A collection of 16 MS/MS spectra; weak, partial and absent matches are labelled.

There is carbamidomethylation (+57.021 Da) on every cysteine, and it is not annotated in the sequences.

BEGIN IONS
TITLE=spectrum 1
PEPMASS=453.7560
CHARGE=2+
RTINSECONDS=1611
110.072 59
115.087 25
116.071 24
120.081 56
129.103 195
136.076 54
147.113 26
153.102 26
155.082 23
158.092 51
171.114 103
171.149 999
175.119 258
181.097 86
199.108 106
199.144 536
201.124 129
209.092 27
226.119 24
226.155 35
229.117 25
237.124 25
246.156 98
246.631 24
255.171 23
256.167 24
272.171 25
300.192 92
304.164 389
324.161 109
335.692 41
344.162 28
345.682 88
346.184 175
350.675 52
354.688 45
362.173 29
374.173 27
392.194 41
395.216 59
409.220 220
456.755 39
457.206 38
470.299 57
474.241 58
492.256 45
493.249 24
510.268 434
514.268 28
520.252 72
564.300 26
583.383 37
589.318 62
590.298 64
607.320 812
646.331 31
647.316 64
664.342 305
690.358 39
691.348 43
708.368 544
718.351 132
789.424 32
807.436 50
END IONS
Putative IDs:
1) VVTPTYAR: near certain, 99%
Modified residues: none | Monoisotopic mass: 905.4971 Da | Share of listed intensity explained: 73% | Residues the ladder does not order: none
Peak assignments:
m/z 136.076: immonium Y
m/z 158.092: y1-NH3
m/z 171.114: internal TP-CO
m/z 171.149: a2
m/z 175.119: y1
m/z 181.097: internal TP-H2O
m/z 199.108: internal TP
m/z 199.144: b2
m/z 201.124: internal VT
m/z 246.156: y2
m/z 246.631: y4-H2O++
m/z 300.192: b3
m/z 304.164: y5++
m/z 344.162: internal PTY-H2O
m/z 345.682: y6-H2O++
m/z 354.688: y6++
m/z 362.173: internal PTY
m/z 392.194: y3-NH3
m/z 395.216: y7-H2O++
m/z 409.220: y3
m/z 492.256: y4-H2O
m/z 510.268: y4
m/z 590.298: y5-NH3
m/z 607.320: y5
m/z 690.358: y6-H2O
m/z 691.348: y6-NH3
m/z 708.368: y6
m/z 789.424: y7-H2O
m/z 807.436: y7

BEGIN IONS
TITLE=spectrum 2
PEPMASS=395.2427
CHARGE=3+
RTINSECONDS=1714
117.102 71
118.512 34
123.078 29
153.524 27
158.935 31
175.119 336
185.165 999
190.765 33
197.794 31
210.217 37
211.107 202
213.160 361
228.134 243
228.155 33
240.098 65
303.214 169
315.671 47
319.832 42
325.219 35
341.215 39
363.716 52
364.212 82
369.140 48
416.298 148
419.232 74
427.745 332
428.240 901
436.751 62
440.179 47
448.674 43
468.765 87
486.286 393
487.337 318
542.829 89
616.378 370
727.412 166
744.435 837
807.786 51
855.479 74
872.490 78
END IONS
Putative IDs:
1) VLVQQEALKR: near certain, 99%
Modified residues: none | Monoisotopic mass: 1182.7085 Da | Share of listed intensity explained: 84% | Residues the ladder does not order: none
Peak assignments:
m/z 175.119: y1
m/z 185.165: a2
m/z 213.160: b2
m/z 228.134: internal VQ
m/z 303.214: y2
m/z 341.215: internal LVQ
m/z 363.716: y6-H2O++
m/z 364.212: y6-NH3++
m/z 416.298: y3
m/z 427.745: y7-H2O++
m/z 428.240: y7-NH3++
m/z 436.751: y7++
m/z 486.286: y8++
m/z 487.337: y4
m/z 542.829: y9++
m/z 616.378: y5
m/z 727.412: y6-NH3
m/z 744.435: y6
m/z 872.490: y7

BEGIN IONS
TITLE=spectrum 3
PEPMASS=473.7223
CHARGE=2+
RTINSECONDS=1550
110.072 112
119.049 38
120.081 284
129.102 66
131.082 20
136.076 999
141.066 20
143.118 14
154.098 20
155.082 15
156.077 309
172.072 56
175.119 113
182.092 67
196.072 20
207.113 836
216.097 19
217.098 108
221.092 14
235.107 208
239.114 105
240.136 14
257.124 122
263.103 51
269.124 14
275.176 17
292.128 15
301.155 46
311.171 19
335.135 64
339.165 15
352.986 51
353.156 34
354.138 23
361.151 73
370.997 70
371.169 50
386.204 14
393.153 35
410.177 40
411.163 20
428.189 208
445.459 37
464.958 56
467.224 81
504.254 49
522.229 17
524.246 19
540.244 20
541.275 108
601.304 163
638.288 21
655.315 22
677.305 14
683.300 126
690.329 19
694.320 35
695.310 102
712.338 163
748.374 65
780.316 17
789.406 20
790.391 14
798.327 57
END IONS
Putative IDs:
1) AYGNLGNTH: near certain, 99%
Modified residues: none | Monoisotopic mass: 945.4304 Da | Share of listed intensity explained: 68% | Residues the ladder does not order: A1-Y2
Peak assignments:
m/z 110.072: immonium H
m/z 136.076: immonium Y
m/z 156.077: y1
m/z 172.072: internal GN
m/z 207.113: a2
m/z 216.097: internal NT
m/z 217.098: b2-H2O
m/z 221.092: internal YG
m/z 235.107: b2
m/z 239.114: y2-H2O
m/z 257.124: y2
m/z 292.128: b3
m/z 335.135: internal YGN
m/z 353.156: y3-H2O
m/z 354.138: y3-NH3
m/z 371.169: y3
m/z 386.204: internal LGNT
m/z 410.177: y4-H2O
m/z 411.163: y4-NH3
m/z 428.189: y4
m/z 524.246: y5-NH3
m/z 541.275: y5
m/z 638.288: y6-NH3
m/z 655.315: y6
m/z 690.329: b7
m/z 694.320: y7-H2O
m/z 695.310: y7-NH3
m/z 712.338: y7

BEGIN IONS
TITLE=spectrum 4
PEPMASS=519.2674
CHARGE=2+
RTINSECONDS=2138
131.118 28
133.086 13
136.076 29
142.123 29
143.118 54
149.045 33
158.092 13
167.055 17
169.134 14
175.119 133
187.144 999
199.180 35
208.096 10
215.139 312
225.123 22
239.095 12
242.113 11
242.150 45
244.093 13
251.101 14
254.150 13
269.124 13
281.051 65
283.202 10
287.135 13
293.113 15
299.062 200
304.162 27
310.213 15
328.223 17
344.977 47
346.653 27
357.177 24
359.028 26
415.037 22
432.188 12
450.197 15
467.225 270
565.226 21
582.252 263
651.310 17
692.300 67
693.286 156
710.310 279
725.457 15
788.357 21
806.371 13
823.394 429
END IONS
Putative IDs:
1) TLLQDYER: near certain, 99%
Modified residues: none | Monoisotopic mass: 1036.5189 Da | Share of listed intensity explained: 81% | Residues the ladder does not order: T1-L2
Peak assignments:
m/z 136.076: immonium Y
m/z 158.092: y1-NH3
m/z 175.119: y1
m/z 187.144: a2
m/z 215.139: b2
m/z 242.150: internal LQ
m/z 244.093: internal QD
m/z 287.135: y2-NH3
m/z 293.113: internal YE
m/z 304.162: y2
m/z 310.213: b3-H2O
m/z 328.223: b3
m/z 346.653: y5-H2O++
m/z 357.177: internal LQD
m/z 450.197: y3-NH3
m/z 467.225: y3
m/z 565.226: y4-NH3
m/z 582.252: y4
m/z 692.300: y5-H2O
m/z 693.286: y5-NH3
m/z 710.310: y5
m/z 806.371: y6-NH3
m/z 823.394: y6

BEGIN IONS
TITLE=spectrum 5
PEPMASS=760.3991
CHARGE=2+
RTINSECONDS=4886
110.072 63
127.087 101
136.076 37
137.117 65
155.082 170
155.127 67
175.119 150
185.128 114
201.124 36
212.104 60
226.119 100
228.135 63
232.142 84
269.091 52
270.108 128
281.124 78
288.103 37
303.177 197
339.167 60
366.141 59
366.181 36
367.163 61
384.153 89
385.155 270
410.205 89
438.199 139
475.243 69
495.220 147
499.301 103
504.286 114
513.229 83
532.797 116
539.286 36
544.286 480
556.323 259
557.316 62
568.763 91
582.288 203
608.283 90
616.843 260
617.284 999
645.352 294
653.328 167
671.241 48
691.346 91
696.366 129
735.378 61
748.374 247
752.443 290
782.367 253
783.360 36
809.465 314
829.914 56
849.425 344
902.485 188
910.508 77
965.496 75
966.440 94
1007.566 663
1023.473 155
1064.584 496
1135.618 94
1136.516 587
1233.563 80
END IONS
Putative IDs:
1) ETGPAGPTGPVGPVGAR: near certain, 99%
Modified residues: none | Monoisotopic mass: 1518.7791 Da | Share of listed intensity explained: 40% | Residues the ladder does not order: E1-T2, P10-V11, P13-V14, G15-A16
Peak assignments:
m/z 175.119: y1
m/z 226.119: internal GPA
m/z 228.135: internal VGA
m/z 270.108: b3-H2O
m/z 303.177: y3
m/z 367.163: b4-H2O
m/z 438.199: b5-H2O
m/z 495.220: b6-H2O
m/z 499.301: y5
m/z 504.286: y11++
m/z 513.229: b6
m/z 532.797: y12++
m/z 556.323: y6
m/z 616.843: y14++
m/z 645.352: y15++
m/z 752.443: y8
m/z 809.465: y9
m/z 910.508: y10
m/z 1007.566: y11
m/z 1064.584: y12
m/z 1135.618: y13

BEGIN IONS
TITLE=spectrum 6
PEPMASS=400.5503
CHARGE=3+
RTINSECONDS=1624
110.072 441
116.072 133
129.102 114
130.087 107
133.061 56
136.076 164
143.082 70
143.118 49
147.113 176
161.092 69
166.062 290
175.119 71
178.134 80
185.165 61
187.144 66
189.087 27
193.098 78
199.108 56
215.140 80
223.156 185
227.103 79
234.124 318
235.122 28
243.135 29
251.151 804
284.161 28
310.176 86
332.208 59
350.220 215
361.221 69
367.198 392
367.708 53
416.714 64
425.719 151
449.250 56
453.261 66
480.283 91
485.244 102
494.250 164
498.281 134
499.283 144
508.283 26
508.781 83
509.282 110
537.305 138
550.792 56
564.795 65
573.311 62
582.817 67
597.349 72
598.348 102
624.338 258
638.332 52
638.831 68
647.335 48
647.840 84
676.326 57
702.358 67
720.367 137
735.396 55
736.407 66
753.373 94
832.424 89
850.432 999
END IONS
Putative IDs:
1) VLHPESGLGYK: near certain, 99%
Modified residues: none | Monoisotopic mass: 1198.6346 Da | Share of listed intensity explained: 64% | Residues the ladder does not order: none
Peak assignments:
m/z 110.072: immonium H
m/z 129.102: y1-H2O
m/z 130.087: y1-NH3
m/z 136.076: immonium Y
m/z 147.113: y1
m/z 185.165: a2
m/z 199.108: internal PE-CO
m/z 223.156: internal LH-CO
m/z 227.103: internal PE
m/z 251.151: internal LH
m/z 310.176: y2
m/z 332.208: b3-H2O
m/z 350.220: b3
m/z 367.198: y3
m/z 416.714: y8-H2O++
m/z 425.719: y8++
m/z 480.283: y4
m/z 485.244: y9-H2O++
m/z 494.250: y9++
m/z 537.305: y5
m/z 550.792: y10++
m/z 624.338: y6
m/z 702.358: b7-H2O
m/z 720.367: b7
m/z 753.373: y7
m/z 832.424: y8-H2O
m/z 850.432: y8

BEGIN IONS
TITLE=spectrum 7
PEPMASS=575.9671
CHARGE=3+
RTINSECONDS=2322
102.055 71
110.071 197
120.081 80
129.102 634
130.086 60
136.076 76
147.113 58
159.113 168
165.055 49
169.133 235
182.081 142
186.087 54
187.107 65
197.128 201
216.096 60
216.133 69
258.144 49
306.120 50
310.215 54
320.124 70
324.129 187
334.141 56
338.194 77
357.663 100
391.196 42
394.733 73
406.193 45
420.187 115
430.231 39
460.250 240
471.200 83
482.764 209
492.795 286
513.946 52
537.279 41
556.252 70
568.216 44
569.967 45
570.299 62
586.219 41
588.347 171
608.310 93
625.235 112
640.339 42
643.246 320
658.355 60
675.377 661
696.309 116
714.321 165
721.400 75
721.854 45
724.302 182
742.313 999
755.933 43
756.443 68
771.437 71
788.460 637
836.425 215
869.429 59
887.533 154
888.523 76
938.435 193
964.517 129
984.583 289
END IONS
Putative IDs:
1) EGHFDGVPVISKGQQK: near certain, 99%
Modified residues: none | Monoisotopic mass: 1724.8846 Da | Share of listed intensity explained: 77% | Residues the ladder does not order: E1-G2, G13-Q15
Peak assignments:
m/z 102.055: a1
m/z 110.071: immonium H
m/z 120.081: immonium F
m/z 129.102: y1-H2O
m/z 130.086: y1-NH3
m/z 147.113: y1
m/z 169.133: internal VP-CO
m/z 186.087: internal GQ
m/z 197.128: internal VP
m/z 216.133: internal SK
m/z 258.144: y2-NH3
m/z 306.120: b3-H2O
m/z 310.215: internal PVI
m/z 320.124: internal FDG
m/z 324.129: b3
m/z 338.194: y6++
m/z 394.733: y7++
m/z 420.187: b8++
m/z 460.250: y4
m/z 471.200: b4
m/z 492.795: y9++
m/z 513.946: y14+++
m/z 568.216: b5-H2O
m/z 569.967: precursor-H2O+++
m/z 570.299: precursor-H2O+++ isotope
m/z 586.219: b5
m/z 588.347: y5
m/z 625.235: b6-H2O
m/z 643.246: b6
m/z 658.355: y6-NH3
m/z 675.377: y6
m/z 714.321: a7
m/z 724.302: b7-H2O
m/z 742.313: b7
m/z 771.437: y7-NH3
m/z 788.460: y7
m/z 887.533: y8
m/z 938.435: b9
m/z 984.583: y9

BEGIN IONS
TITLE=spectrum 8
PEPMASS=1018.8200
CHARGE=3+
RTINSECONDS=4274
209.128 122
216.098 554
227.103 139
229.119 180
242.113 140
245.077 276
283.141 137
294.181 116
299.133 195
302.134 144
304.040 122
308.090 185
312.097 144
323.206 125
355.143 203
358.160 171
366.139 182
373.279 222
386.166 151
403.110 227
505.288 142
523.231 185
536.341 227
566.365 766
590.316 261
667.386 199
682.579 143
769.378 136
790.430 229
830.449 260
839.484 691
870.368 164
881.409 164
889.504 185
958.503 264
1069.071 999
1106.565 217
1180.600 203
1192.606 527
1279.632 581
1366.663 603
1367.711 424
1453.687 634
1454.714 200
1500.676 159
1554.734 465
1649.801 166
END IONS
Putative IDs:
1) SVDELNNNVEAVSQTSSSSFQYMYLLK with an M+1 precursor: likely, 75%
2) SVDELNN[Deamidated]NVEAVSQTSSSSFQYMYLLK: long shot, 5%
Peak assignments for the first candidate:
m/z 302.134: b3
m/z 358.160: internal DEL
m/z 373.279: y3
m/z 536.341: y4
m/z 667.386: y5
m/z 769.378: y13-NH3++
m/z 830.449: y6
m/z 958.503: y7
m/z 1192.606: y9
m/z 1279.632: y10
m/z 1366.663: y11
m/z 1453.687: y12
m/z 1554.734: y13

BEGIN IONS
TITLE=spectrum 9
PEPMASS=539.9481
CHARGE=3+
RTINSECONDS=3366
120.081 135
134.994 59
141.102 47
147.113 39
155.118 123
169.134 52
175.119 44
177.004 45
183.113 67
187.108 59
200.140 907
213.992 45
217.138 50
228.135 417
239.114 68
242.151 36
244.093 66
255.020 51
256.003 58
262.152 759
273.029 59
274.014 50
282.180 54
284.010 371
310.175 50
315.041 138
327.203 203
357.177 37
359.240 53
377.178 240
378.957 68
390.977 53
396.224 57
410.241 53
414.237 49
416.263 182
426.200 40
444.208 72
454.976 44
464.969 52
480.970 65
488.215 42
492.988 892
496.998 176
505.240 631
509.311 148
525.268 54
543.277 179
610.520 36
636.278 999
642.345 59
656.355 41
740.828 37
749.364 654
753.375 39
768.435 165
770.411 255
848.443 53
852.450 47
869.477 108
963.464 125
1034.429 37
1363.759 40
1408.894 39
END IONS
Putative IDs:
1) NIVSLQDVLMQDSR: near certain, 99%
Modified residues: none | Monoisotopic mass: 1616.8192 Da | Share of listed intensity explained: 61% | Residues the ladder does not order: N1-I2, L5-Q6
Peak assignments:
m/z 175.119: y1
m/z 187.108: internal VS
m/z 200.140: a2
m/z 228.135: b2
m/z 242.151: internal LQ
m/z 244.093: internal QD
m/z 262.152: y2
m/z 310.175: b3-NH3
m/z 327.203: b3
m/z 357.177: internal LQD
m/z 377.178: y3
m/z 396.224: b4-H2O
m/z 414.237: b4
m/z 444.208: internal SLQD
m/z 488.215: y4-NH3
m/z 505.240: y4
m/z 509.311: b5-H2O
m/z 636.278: y5
m/z 749.364: y6
m/z 753.375: b7-NH3
m/z 770.411: b7
m/z 848.443: y7
m/z 852.450: b8-NH3
m/z 869.477: b8
m/z 963.464: y8

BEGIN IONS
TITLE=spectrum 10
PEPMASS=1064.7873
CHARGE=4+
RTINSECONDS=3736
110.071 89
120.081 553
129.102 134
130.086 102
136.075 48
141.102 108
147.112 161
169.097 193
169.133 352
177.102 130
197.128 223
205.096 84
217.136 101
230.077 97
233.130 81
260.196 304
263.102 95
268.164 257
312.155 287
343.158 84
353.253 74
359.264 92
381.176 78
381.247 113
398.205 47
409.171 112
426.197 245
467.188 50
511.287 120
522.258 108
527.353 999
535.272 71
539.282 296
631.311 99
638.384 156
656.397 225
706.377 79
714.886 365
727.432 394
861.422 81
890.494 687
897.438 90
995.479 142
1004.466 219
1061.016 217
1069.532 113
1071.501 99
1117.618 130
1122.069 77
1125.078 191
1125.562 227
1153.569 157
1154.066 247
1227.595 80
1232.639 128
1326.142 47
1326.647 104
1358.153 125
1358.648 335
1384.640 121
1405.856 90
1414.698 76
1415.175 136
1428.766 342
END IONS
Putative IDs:
1) MLSVAGADHIITM[Oxidation]DLHASQIQGFFDIPVDNLYAEPAVLK: very likely, 85%
2) M[Oxidation]LSVAGADHIITMDLHASQIQGFFDIPVDNLYAEPAVLK: long shot, 5%
Too few site-determining ions to place the modification firmly.
Modified residues: oxidation on M13 | Monoisotopic mass: 4255.1334 Da | Share of listed intensity explained: 85% | Residues the ladder does not order: M1-H9, I11-H16, A17-Q19, F23-D25, P27-V28, N30-L31, P35-A36
Peak assignments for the first candidate:
m/z 110.071: immonium H
m/z 120.081: immonium F
m/z 129.102: y1-H2O
m/z 130.086: y1-NH3
m/z 136.075: immonium Y
m/z 141.102: internal PA-CO
m/z 147.112: y1
m/z 169.097: internal PA
m/z 169.133: internal PV-CO
m/z 177.102: internal GF-CO
m/z 197.128: internal PV
m/z 205.096: internal GF
m/z 217.136: a2
m/z 230.077: internal DN
m/z 260.196: y2
m/z 263.102: internal FD
m/z 268.164: internal PAV
m/z 312.155: internal PVD
m/z 343.158: internal DNL
m/z 359.264: y3
m/z 381.247: internal PAVL
m/z 426.197: internal PVDN
m/z 467.188: internal GFFD
m/z 527.353: y5
m/z 539.282: internal PVDNL
m/z 638.384: y6-H2O
m/z 656.397: y6
m/z 706.377: y13-NH3++
m/z 714.886: y13++
m/z 727.432: y7
m/z 861.422: b16++
m/z 890.494: y8
m/z 995.479: b10
m/z 1004.466: b19++
m/z 1061.016: b20++
m/z 1117.618: y10
m/z 1125.078: b21++
m/z 1125.562: y30+++
m/z 1153.569: b22++
m/z 1154.066: b22++ isotope
m/z 1232.639: y11
m/z 1358.153: b25++
m/z 1358.648: b25++ isotope
m/z 1414.698: b26++
m/z 1428.766: y13

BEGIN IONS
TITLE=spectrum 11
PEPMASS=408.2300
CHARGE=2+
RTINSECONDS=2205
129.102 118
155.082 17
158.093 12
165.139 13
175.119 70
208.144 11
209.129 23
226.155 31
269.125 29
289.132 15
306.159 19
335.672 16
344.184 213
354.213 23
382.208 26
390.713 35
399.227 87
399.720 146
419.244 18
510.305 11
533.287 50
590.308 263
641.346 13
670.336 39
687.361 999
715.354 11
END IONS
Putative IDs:
1) KPGNIMR: near certain, 99%
Modified residues: none | Monoisotopic mass: 814.4483 Da | Share of listed intensity explained: 91% | Residues the ladder does not order: none
Peak assignments:
m/z 155.082: internal PG
m/z 158.093: y1-NH3
m/z 175.119: y1
m/z 208.144: b2-H2O
m/z 209.129: b2-NH3
m/z 226.155: b2
m/z 269.125: internal PGN
m/z 289.132: y2-NH3
m/z 306.159: y2
m/z 335.672: y6-NH3++
m/z 344.184: y6++
m/z 382.208: internal PGNI
m/z 399.227: precursor-H2O++
m/z 399.720: precursor-NH3++
m/z 419.244: y3
m/z 510.305: b5
m/z 533.287: y4
m/z 590.308: y5
m/z 641.346: b6
m/z 670.336: y6-NH3
m/z 687.361: y6

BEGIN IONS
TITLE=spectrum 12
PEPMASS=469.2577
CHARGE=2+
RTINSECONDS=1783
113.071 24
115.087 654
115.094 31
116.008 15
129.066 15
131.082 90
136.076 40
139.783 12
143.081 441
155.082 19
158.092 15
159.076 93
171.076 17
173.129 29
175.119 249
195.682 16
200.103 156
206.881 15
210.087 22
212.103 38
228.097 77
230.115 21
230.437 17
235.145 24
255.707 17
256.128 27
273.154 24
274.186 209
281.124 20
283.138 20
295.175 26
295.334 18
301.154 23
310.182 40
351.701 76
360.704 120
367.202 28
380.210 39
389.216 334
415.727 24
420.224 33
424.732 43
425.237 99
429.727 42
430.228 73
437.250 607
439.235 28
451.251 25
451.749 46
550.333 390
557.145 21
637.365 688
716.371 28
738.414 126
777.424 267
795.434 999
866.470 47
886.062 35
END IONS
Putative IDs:
1) AAGTSLYVR: near certain, 99%
Modified residues: none | Monoisotopic mass: 936.5029 Da | Share of listed intensity explained: 85% | Residues the ladder does not order: none
Peak assignments:
m/z 115.087: a2
m/z 129.066: internal AG
m/z 131.082: internal GT-CO
m/z 136.076: immonium Y
m/z 143.081: b2
m/z 158.092: y1-NH3
m/z 159.076: internal GT
m/z 175.119: y1
m/z 200.103: b3
m/z 212.103: internal AGT-H2O
m/z 230.115: internal AGT
m/z 274.186: y2
m/z 283.138: b4-H2O
m/z 310.182: y5-H2O++
m/z 360.704: y6-H2O++
m/z 389.216: y7-H2O++
m/z 420.224: y3-NH3
m/z 424.732: y8-H2O++
m/z 437.250: y3
m/z 550.333: y4
m/z 637.365: y5
m/z 738.414: y6
m/z 777.424: y7-H2O
m/z 795.434: y7
m/z 866.470: y8

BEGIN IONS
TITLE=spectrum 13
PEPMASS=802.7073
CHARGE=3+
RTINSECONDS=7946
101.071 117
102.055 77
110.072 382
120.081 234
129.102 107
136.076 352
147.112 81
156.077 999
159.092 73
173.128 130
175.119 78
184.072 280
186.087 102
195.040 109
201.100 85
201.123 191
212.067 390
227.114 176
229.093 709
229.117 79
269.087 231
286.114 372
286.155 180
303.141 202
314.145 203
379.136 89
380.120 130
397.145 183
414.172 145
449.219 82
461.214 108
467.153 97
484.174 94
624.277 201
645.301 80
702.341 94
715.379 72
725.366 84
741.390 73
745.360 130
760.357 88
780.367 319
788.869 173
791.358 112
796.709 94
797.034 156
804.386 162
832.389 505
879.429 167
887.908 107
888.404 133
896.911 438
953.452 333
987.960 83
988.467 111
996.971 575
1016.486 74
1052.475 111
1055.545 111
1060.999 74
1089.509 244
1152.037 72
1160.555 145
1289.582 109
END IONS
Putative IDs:
1) NNGQSLESSSLEGSHVGVYFSAH: near certain, 99%
Modified residues: none | Monoisotopic mass: 2405.0884 Da | Share of listed intensity explained: 79% | Residues the ladder does not order: S10-L11, G13-S14, G17-V18
Peak assignments:
m/z 101.071: immonium Q
m/z 102.055: immonium E
m/z 110.072: immonium H
m/z 120.081: immonium F
m/z 136.076: immonium Y
m/z 156.077: y1
m/z 173.128: internal SL-CO
m/z 186.087: internal GQ
m/z 201.100: a2
m/z 201.123: internal SL
m/z 212.067: b2-NH3
m/z 227.114: y2
m/z 229.093: b2
m/z 269.087: b3-NH3
m/z 286.114: b3
m/z 314.145: y3
m/z 397.145: b4-NH3
m/z 414.172: b4
m/z 461.214: y4
m/z 484.174: b5-NH3
m/z 624.277: y5
m/z 645.301: y12++
m/z 745.360: y14++
m/z 780.367: y7
m/z 788.869: y15++
m/z 797.034: precursor-NH3+++
m/z 832.389: y16++
m/z 879.429: y8
m/z 887.908: y17-H2O++
m/z 888.404: y17-H2O++ isotope
m/z 896.911: y17++
m/z 953.452: y18++
m/z 987.960: y19-H2O++
m/z 988.467: y19-H2O++ isotope
m/z 996.971: y19++
m/z 1016.486: y9
m/z 1052.475: y20-NH3++
m/z 1060.999: y20++
m/z 1089.509: y21++
m/z 1160.555: y11
m/z 1289.582: y12

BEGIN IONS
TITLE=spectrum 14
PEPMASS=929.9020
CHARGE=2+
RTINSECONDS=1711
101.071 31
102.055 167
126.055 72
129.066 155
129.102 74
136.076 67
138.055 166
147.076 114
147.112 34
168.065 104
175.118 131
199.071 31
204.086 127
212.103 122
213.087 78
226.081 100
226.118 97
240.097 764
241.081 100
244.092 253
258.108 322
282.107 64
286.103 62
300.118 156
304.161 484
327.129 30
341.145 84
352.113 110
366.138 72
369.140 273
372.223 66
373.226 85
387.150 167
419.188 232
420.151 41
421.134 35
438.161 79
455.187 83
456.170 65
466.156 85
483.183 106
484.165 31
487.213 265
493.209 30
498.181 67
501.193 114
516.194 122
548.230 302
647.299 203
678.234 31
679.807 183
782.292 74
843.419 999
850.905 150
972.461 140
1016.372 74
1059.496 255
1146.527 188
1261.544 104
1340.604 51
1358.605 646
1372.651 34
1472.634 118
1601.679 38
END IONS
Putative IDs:
1) EQENPDSSEPVVEDER: near certain, 99%
Modified residues: none | Monoisotopic mass: 1857.7864 Da | Share of listed intensity explained: 76% | Residues the ladder does not order: E1-Q2, P10-V11
Peak assignments:
m/z 101.071: immonium Q
m/z 102.055: a1
m/z 175.118: y1
m/z 212.103: internal NP
m/z 213.087: internal PD
m/z 226.081: internal EN-H2O
m/z 240.097: b2-H2O
m/z 241.081: b2-NH3
m/z 244.092: internal EN
m/z 258.108: b2
m/z 282.107: internal PDS-H2O
m/z 300.118: internal PDS
m/z 304.161: y2
m/z 327.129: internal NPD
m/z 341.145: internal ENP
m/z 369.140: b3-H2O
m/z 387.150: b3
m/z 419.188: y3
m/z 456.170: internal ENPD
m/z 483.183: b4-H2O
m/z 484.165: b4-NH3
m/z 501.193: b4
m/z 516.194: internal PDSSE
m/z 548.230: y4
m/z 647.299: y5
m/z 679.807: y12++
m/z 782.292: b7-H2O
m/z 843.419: y7
m/z 972.461: y8
m/z 1016.372: b9
m/z 1059.496: y9
m/z 1146.527: y10
m/z 1261.544: y11
m/z 1340.604: y12-H2O
m/z 1358.605: y12
m/z 1472.634: y13
m/z 1601.679: y14

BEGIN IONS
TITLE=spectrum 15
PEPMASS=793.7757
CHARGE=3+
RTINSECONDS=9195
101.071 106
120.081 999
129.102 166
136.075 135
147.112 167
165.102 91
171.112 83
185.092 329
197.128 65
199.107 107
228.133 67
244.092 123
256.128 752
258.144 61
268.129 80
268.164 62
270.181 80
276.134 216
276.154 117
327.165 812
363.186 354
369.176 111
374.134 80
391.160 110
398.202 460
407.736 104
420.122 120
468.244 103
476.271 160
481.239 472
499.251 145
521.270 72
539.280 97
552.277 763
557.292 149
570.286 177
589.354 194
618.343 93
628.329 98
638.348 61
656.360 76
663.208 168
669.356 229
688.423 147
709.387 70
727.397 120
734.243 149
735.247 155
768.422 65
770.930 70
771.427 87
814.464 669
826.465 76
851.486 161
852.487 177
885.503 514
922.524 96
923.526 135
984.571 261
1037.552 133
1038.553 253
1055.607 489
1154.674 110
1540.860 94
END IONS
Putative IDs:
1) [Acetyl]-AAAAATAVVAPTSTVAVAPVASALEK: near certain, 98%
Modified residues: acetylation on the N-terminus | Monoisotopic mass: 2378.3057 Da | Share of listed intensity explained: 61% | Residues the ladder does not order: A1-A2, P11-T12, S13-T14, P19-V20, A21-L24
Peak assignments:
m/z 129.102: y1-H2O
m/z 147.112: y1
m/z 171.112: internal AV
m/z 185.092: b2
m/z 197.128: internal PV
m/z 199.107: internal PT
m/z 228.133: a3
m/z 256.128: b3
m/z 258.144: y2-H2O
m/z 268.164: internal VAP
m/z 270.181: internal AVV
m/z 276.154: y2
m/z 327.165: b4
m/z 398.202: b5
m/z 407.736: y8++
m/z 481.239: b6-H2O
m/z 499.251: b6
m/z 552.277: b7-H2O
m/z 557.292: internal PTSTVA
m/z 570.286: b7
m/z 618.343: y6
m/z 669.356: b8
m/z 768.422: b9
m/z 770.930: y16++
m/z 771.427: y16++ isotope
m/z 814.464: y8
m/z 885.503: y9
m/z 984.571: y10
m/z 1037.552: b12
m/z 1055.607: y11
m/z 1154.674: y12
m/z 1540.860: y16

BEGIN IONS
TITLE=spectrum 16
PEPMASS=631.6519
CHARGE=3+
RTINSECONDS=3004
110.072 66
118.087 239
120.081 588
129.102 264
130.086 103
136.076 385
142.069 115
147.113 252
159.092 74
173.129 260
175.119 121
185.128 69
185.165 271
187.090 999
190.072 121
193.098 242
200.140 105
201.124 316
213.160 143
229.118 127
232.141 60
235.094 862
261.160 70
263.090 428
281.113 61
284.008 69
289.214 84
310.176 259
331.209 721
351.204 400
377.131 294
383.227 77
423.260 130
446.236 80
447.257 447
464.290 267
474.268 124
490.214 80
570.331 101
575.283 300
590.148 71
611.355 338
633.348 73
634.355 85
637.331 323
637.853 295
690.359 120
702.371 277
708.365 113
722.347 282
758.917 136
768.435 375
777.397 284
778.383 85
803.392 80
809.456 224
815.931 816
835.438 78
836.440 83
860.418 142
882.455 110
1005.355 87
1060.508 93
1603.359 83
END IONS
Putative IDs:
1) MMNLESRPVIFEDVGR: near certain, 99%
Modified residues: none | Monoisotopic mass: 1891.9284 Da | Share of listed intensity explained: 38% | Residues the ladder does not order: S6-V9
Peak assignments:
m/z 120.081: immonium F
m/z 175.119: y1
m/z 232.141: y2
m/z 235.094: a2
m/z 263.090: b2
m/z 331.209: y3
m/z 377.131: b3
m/z 446.236: y4
m/z 490.214: b4
m/z 575.283: y5
m/z 637.853: y11++
m/z 702.371: y12++
m/z 722.347: y6
m/z 758.917: y13++
m/z 815.931: y14++
m/z 835.438: y7
m/z 836.440: y7 isotope

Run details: Organism: Homo sapiens. Fragmentation method: HCD.